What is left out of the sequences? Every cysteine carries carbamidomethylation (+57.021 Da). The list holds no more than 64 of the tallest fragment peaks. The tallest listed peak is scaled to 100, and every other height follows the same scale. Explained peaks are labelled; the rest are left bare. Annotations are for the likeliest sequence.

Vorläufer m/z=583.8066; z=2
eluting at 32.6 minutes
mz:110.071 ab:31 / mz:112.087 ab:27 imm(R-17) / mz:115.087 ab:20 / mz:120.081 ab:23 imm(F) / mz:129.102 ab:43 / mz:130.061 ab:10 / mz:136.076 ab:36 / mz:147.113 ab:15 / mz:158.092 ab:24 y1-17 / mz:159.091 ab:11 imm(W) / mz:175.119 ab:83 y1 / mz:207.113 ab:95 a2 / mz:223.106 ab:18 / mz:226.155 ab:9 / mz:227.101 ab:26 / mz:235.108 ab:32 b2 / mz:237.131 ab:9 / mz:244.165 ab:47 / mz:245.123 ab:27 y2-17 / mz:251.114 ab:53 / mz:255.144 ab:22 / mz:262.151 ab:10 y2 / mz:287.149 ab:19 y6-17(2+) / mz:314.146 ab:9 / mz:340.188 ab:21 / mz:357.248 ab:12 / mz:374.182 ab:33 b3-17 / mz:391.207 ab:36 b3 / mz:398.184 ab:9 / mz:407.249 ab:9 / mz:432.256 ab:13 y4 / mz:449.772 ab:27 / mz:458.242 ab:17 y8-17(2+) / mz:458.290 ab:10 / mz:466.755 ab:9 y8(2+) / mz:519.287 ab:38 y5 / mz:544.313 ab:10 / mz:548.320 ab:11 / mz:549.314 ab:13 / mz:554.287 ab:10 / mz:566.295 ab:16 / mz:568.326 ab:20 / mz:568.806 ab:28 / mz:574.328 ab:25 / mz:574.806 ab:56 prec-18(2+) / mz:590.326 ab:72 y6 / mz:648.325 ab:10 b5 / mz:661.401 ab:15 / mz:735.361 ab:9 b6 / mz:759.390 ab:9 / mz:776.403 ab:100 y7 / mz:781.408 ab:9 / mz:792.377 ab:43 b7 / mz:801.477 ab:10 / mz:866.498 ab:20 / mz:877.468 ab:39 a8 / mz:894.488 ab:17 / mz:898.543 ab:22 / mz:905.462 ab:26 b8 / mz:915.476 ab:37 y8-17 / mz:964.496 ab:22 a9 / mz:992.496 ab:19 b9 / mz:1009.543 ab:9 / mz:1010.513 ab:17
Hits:
1. SFRWASGLSR - 99%
Mods: none | Calculated monoisotopic mass: 1165.5992 Da | Mass error: -0.5 ppm | Precursor neutral mass: 1165.599 Da | Order taken from the database: S1-F2

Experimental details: Sample conditions: run type: standard. Tandem mass spectra were obtained by HCD. The peptides are synthetic standards.